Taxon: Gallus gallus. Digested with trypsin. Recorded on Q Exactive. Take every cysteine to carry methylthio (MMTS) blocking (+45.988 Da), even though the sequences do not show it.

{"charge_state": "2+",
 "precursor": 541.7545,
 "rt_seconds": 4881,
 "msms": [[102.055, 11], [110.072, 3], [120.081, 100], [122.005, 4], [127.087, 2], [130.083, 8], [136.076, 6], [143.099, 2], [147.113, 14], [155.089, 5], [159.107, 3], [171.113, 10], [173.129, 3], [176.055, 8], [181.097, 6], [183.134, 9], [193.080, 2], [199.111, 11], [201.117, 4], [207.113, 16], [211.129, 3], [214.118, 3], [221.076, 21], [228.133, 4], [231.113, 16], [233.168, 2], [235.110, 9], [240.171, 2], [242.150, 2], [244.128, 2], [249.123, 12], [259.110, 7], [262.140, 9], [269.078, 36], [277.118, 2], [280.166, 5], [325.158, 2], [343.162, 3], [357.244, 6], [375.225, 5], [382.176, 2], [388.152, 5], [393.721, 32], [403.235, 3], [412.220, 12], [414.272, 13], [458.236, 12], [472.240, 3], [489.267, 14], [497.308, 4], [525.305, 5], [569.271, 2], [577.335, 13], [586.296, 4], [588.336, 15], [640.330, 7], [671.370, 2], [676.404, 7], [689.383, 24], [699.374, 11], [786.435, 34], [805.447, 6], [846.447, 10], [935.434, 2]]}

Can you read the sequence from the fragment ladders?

With a charge of 2+, the precursor at m/z 541.7545 amounts to 1081.494 Da as a neutral molecule.

Beginning at water plus a proton (19.018), read the y ions from the C-terminus:
y1 147.113: +128.095 = K
y2 262.140: +115.027 = D
y3 375.225: +113.085 = L/I
y4 489.267: +114.042 = N
y5 588.336: +99.069 = V
y6 689.383: +101.047 = T
y7 786.435: +97.052 = P
y8 935.434: +148.999 = C(+45.99)
Gap between the last y ion and the whole peptide (MH+): 147.07 = F

The match is FCPTVNLDK (calculated mass 1081.494 Da). Telling L from I takes more than these masses.

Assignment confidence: secure
Marked peaks: 120.081 (immonium F), 147.113 (y1), 214.118 (internal VN), 228.133 (internal NL), 244.128 (y2-H2O), 262.140 (y2), 269.078 (a2), 343.162 (internal NLD), 375.225 (y3), 393.721 (y7²⁺), 412.220 (internal PTVN), 472.240 (y4-NH3), 489.267 (y4), 525.305 (internal PTVNL), 588.336 (y5), 640.330 (internal PTVNLD), 671.370 (y6-H2O), 689.383 (y6), 786.435 (y7), 935.434 (y8)